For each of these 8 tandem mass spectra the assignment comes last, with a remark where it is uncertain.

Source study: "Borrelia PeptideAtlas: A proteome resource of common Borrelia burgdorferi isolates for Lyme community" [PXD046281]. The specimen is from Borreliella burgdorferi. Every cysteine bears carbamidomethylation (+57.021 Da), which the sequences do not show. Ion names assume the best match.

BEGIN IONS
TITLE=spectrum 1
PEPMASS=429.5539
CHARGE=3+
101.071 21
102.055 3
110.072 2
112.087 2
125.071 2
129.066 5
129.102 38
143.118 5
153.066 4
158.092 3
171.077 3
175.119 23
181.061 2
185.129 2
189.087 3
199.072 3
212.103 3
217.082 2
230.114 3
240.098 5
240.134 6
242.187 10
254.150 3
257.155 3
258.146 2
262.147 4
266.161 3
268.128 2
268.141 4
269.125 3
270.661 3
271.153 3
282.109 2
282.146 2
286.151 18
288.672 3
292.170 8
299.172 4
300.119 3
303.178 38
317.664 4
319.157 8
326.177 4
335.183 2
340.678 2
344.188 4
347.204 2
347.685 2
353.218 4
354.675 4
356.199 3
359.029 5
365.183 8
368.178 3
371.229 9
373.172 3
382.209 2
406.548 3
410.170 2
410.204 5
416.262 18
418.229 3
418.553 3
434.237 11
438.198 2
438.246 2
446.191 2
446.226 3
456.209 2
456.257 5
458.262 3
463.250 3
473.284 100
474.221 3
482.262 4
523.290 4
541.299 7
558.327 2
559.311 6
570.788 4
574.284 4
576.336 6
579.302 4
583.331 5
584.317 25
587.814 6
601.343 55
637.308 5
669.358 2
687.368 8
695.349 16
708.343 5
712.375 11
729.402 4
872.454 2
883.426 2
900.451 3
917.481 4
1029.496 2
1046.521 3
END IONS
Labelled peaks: -
Plausible peptides: unassigned

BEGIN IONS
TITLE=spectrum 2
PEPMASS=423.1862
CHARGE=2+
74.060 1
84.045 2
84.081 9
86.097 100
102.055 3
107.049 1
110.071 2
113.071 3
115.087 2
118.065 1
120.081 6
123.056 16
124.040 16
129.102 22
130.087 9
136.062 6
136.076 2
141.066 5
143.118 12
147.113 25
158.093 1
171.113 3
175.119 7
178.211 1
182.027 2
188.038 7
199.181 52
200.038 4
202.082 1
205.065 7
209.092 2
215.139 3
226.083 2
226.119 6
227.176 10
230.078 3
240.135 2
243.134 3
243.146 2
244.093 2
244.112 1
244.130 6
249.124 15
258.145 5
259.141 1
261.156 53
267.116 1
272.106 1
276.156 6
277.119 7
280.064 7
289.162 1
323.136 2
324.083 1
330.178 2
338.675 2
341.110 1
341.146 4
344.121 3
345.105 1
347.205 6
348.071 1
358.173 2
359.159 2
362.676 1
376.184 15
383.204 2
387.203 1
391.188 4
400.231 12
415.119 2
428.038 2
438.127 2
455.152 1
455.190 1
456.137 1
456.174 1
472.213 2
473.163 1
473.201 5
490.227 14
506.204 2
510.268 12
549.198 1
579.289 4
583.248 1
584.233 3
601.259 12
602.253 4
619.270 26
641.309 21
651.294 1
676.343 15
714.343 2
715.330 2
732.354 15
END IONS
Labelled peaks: -
Plausible peptides: no peptide assigned

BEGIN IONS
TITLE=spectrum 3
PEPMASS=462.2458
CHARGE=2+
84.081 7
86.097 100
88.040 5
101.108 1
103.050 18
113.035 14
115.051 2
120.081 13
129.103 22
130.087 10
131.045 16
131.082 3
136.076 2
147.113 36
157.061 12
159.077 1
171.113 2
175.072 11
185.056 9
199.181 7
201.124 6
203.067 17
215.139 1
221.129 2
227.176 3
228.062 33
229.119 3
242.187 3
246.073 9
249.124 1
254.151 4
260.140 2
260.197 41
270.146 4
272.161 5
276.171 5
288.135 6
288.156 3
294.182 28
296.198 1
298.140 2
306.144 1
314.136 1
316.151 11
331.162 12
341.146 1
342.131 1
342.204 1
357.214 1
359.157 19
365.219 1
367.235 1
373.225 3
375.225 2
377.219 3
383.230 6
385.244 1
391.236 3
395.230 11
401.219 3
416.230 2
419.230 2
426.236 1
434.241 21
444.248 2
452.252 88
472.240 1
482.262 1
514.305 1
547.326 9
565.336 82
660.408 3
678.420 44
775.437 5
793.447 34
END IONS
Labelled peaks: y1 at 147.113, y2 at 294.182, y3 at 395.230, y4 at 452.252, y5 at 565.336, y7 at 793.447, y1-H2O at 129.103, y1-NH3 at 130.087, y2-H2O at 276.171, y3-H2O at 377.219, y4-H2O at 434.241, y5-H2O at 547.326, y7-H2O at 775.437, a2 at 215.139, internal GT-CO at 131.082, internal GT at 159.077, internal IG at 171.113, internal LD-CO at 201.124, internal TF-CO at 221.129, internal LD at 229.119, internal TF at 249.124, internal IGT-H2O at 254.151, internal IGT at 272.161, internal GTF-H2O at 288.135, internal GTF at 306.144, internal LDI at 342.204, internal IGTF at 419.230, K-NH3 immonium at 84.081, L/I immonium at 86.097, D immonium at 88.040, K immonium at 101.108, F immonium at 120.081
Plausible peptides:
1. (+42.01)-SLDIGTFK with an M+1 precursor	0.90
Modifications: acetylation on the N-terminus; Elemental formula: C42H67N9O14; Residues whose order the peaks leave open: L2-D3

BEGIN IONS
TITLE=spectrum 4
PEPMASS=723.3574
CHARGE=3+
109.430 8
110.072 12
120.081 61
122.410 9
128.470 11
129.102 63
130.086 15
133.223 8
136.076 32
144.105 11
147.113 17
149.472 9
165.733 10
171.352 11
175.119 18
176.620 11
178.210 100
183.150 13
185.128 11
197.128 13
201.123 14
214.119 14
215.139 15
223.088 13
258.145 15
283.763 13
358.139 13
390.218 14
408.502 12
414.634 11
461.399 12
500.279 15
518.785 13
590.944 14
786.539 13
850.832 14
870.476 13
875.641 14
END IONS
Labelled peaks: -
Plausible peptides: unknown

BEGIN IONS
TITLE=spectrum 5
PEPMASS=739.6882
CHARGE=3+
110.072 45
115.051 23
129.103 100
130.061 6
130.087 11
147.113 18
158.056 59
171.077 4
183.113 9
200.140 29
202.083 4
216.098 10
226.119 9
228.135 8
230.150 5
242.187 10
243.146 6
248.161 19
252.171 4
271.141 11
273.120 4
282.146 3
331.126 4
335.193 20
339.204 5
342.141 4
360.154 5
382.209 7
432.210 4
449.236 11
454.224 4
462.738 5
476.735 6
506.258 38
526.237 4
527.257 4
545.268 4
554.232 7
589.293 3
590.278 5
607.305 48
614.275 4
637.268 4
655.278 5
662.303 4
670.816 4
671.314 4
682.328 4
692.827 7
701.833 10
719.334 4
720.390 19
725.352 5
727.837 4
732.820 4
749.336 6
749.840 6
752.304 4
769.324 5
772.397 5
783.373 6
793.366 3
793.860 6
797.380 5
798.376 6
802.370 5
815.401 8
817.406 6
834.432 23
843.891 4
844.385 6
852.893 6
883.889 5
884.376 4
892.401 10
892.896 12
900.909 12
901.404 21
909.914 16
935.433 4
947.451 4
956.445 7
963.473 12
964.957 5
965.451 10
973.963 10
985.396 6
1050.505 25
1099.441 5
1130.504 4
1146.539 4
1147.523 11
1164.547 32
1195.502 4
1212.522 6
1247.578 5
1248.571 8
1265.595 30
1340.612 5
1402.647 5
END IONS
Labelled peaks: y1 at 147.113, y2 at 248.161, y3 at 335.193, y4 at 449.236, y5 at 506.258, y6 at 607.305, y7 at 720.390, y8 at 834.432, y9 at 963.473, y10 at 1050.505, y11 at 1164.547, y12 at 1265.595, y13 at 1402.647, y13++ at 701.833, y15++ at 802.370, y16++ at 852.893, y17++ at 909.914, y18++ at 973.963, b9++ at 527.257, b13++ at 749.336, y1-H2O at 129.103, y1-NH3 at 130.087, y2-H2O at 230.150, y4-NH3 at 432.210, y6-H2O at 589.293, y6-NH3 at 590.278, y8-NH3 at 817.406, y11-H2O at 1146.539, y11-NH3 at 1147.523, y12-H2O at 1247.578, y12-NH3 at 1248.571, y13-H2O++ at 692.827, y15-H2O++ at 793.366, y15-NH3++ at 793.860, y16-H2O++ at 843.891, y16-NH3++ at 844.385, y17-H2O++ at 900.909, y17-NH3++ at 901.404, y18-H2O++ at 964.957, y18-NH3++ at 965.451, b7-H2O at 797.380, internal NL-CO at 200.140, internal SN at 202.083, internal NT at 216.098, internal NL at 228.135, internal LK at 242.187, internal KN at 243.146, internal TGN at 273.120, internal NSE at 331.126, internal TGNS at 360.154, H immonium at 110.072, b13++ 13C at 749.840
Plausible peptides:
1. (+42.01)-N(+0.98)LKNTSNHTNSENLTGNSTK	0.95
Modifications: acetylation on the N-terminus and deamidation on N1; Elemental formula: C88H145N29O38; Residues whose order the peaks leave open: N1-L2, S6-N7

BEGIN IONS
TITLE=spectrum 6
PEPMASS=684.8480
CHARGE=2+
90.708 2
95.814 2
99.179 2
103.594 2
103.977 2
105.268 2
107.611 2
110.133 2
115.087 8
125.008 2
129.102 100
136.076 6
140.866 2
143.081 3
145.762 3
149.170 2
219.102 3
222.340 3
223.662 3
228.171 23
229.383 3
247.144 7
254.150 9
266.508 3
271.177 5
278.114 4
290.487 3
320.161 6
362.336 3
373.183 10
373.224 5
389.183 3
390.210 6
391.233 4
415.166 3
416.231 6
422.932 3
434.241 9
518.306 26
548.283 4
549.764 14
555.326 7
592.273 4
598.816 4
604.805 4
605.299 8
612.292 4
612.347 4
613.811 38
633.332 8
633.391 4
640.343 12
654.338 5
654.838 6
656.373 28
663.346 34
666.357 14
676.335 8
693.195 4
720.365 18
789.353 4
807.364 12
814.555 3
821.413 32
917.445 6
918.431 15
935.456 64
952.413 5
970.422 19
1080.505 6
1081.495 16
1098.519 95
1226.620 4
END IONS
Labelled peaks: y4 at 518.306, y5 at 633.332, y6 at 720.365, y7 at 821.413, y8 at 935.456, y9 at 1098.519, y9++ at 549.764, y10 at 1226.620, y10++ at 613.811, y1-H2O at 129.102, y8-H2O at 917.445, y8-NH3 at 918.431, y9-H2O at 1080.505, y9-NH3 at 1081.495, y10-H2O++ at 604.805, y10-NH3++ at 605.299, internal YN at 278.114, Y immonium at 136.076
Plausible peptides:
1. (+42.01)-VKYNTSDSQRK with an M+1 precursor	0.90
Modifications: acetylation on the N-terminus; Elemental formula: C57H94N18O21; Residues whose order the peaks leave open: S8-K11

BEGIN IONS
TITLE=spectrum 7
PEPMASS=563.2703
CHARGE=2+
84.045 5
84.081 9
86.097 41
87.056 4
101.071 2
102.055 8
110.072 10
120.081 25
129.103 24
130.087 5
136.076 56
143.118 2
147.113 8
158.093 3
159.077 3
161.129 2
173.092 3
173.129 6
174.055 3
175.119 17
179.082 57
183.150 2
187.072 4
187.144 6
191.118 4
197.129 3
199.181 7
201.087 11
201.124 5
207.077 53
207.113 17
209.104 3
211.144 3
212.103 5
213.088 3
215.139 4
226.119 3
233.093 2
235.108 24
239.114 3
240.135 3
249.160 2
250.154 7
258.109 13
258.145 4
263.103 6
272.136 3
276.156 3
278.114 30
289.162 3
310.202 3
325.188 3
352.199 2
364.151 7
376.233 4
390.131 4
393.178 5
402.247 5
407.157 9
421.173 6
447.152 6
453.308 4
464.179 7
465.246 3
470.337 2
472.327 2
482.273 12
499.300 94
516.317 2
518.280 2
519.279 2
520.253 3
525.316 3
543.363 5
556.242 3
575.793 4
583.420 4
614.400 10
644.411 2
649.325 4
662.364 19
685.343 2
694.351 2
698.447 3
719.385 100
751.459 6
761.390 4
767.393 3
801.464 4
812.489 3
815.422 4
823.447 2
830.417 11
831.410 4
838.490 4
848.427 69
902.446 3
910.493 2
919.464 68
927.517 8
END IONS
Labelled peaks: y1 at 175.119, y2 at 289.162, y3 at 402.247, y4 at 499.300, y4++ at 250.154, y5 at 662.364, y6 at 719.385, y7 at 848.427, y8 at 919.464, y1-NH3 at 158.093, y2-NH3 at 272.136, y4-NH3 at 482.273, y7-H2O at 830.417, y8-NH3 at 902.446, internal EG-CO at 159.077, internal AE-CO at 173.092, internal PL-CO at 183.150, internal EG at 187.072, internal AE at 201.087, internal PL at 211.144, internal AEG at 258.109, internal PLN at 325.188, internal AEGY at 421.173, E-H2O immonium at 84.045, L/I immonium at 86.097, N immonium at 87.056, E immonium at 102.055, Y immonium at 136.076, y7-H2O 13C at 831.410
Plausible peptides:
1. (+42.01)-YAEGYPLNR with an M+1 precursor	0.90
Modifications: acetylation on the N-terminus; Elemental formula: C51H73N13O16; Residues whose order the peaks leave open: none

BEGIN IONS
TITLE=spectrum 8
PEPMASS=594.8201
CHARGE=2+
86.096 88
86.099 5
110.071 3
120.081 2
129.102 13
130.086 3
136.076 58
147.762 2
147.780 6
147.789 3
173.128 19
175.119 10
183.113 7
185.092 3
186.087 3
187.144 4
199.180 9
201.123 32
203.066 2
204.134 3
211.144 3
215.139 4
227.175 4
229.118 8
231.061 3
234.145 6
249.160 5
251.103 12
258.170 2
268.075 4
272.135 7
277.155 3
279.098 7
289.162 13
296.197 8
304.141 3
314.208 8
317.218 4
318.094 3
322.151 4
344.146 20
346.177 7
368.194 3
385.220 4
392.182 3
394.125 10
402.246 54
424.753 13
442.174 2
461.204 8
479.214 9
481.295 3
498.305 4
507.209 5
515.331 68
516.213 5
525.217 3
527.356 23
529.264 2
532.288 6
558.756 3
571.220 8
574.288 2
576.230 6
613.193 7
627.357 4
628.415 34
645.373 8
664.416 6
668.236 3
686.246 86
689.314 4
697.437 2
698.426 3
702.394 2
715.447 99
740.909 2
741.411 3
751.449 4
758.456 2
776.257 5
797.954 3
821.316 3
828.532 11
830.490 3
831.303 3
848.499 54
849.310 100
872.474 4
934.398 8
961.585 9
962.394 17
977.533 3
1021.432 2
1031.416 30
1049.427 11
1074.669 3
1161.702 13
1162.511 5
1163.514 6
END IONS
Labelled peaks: y1 at 175.119, y2 at 289.162, y3 at 402.246, y4 at 515.331, y5 at 628.415, y2-NH3 at 272.135, y3-NH3 at 385.220, y4-NH3 at 498.305, L/I immonium at 86.096
Plausible peptides:
1. MN(+0.98)KAN(+0.98)LILNR	0.85
Modifications: deamidation on N2 and deamidation on N5; Elemental formula: C50H89N15O16S; Residues whose order the peaks leave open: M1-N5